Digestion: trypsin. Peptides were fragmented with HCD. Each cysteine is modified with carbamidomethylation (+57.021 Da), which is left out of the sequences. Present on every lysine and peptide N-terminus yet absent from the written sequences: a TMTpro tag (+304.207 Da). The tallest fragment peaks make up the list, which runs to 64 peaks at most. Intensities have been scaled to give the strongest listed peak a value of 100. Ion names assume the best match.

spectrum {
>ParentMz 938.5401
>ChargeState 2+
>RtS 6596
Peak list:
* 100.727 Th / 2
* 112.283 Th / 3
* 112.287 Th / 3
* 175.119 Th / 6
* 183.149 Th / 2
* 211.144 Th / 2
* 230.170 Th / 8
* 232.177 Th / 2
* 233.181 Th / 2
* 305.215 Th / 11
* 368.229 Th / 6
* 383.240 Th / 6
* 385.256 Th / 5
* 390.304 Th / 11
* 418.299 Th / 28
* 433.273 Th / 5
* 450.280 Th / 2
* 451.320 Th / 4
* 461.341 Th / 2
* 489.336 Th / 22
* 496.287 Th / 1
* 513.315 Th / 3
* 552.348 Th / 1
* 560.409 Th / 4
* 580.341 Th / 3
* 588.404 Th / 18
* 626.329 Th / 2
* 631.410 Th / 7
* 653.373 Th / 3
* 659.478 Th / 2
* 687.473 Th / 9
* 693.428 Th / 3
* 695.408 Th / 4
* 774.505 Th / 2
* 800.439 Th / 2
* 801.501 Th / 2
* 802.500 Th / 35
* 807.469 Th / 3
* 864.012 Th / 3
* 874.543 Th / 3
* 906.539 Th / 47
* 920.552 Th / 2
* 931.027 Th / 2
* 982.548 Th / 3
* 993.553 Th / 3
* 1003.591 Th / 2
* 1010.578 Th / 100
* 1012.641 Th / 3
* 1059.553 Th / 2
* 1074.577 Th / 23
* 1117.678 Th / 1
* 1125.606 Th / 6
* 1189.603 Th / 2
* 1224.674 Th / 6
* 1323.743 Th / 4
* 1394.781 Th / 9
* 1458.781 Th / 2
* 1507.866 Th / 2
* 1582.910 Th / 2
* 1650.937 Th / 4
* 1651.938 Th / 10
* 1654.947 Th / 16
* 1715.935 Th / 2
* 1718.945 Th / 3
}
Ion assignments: 175.119 = y1+, 385.256 = y3+, 513.315 = y4+, 1074.577 = y9+, 1189.603 = y10+, 1458.781 = y13+, 418.299 = b1+, 489.336 = b2+, 588.404 = b3+, 687.473 = b4+, 802.500 = b5+, 1012.641 = b7+, 368.229 = y3-NH3+, 496.287 = y4-NH3+, 653.373 = y6-CH4SO+, 800.439 = y7-CH4SO+, 1010.578 = y9-CH4SO+, 1125.606 = y10-CH4SO+, 1224.674 = y11-CH4SO+, 1323.743 = y12-CH4SO+, 1394.781 = y13-CH4SO+, 390.304 = a1+, 461.341 = a2+, 560.409 = a3+, 659.478 = a4+, 774.505 = a5+, 906.539 = prec-CH4SO++, 305.215 = cleaved tag
Call: LAVVDPLFGM(ox)QPIR
ID confidence: high
Modified residues: oxidation on M10 | Monoisotopic mass: 1875.0613 Da | Precursor error: +2.3 ppm | Cleavages seen: 9 of 13 | Residues the ladder does not order: P6-L7, F8-M10, P12-I13